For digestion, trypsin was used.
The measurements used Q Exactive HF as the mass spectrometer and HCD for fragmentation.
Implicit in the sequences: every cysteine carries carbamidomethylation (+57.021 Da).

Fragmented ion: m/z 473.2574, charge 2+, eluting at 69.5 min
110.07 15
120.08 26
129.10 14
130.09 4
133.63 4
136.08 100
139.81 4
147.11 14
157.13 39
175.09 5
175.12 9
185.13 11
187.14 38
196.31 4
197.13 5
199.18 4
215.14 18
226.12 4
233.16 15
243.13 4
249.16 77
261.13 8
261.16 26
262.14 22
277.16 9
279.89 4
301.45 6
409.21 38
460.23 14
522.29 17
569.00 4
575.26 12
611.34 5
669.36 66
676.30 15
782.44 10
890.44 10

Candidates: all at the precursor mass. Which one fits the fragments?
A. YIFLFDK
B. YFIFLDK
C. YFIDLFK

A. Matched b and y ions stand at 7 for A, 4 for B and 3 for C.

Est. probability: 99%
Ions assigned: y1 +K (147.11); y2 +D (262.14); y3 +F (409.21); y4 +L (522.29); y5 +F (669.36); y6 +I (782.44); b2 +YI (277.16); y1-18 (129.10); y1-17 (130.09); a2 (249.16); IF-28 internal (233.16); IF internal (261.16); immonium F (120.08); immonium Y (136.08)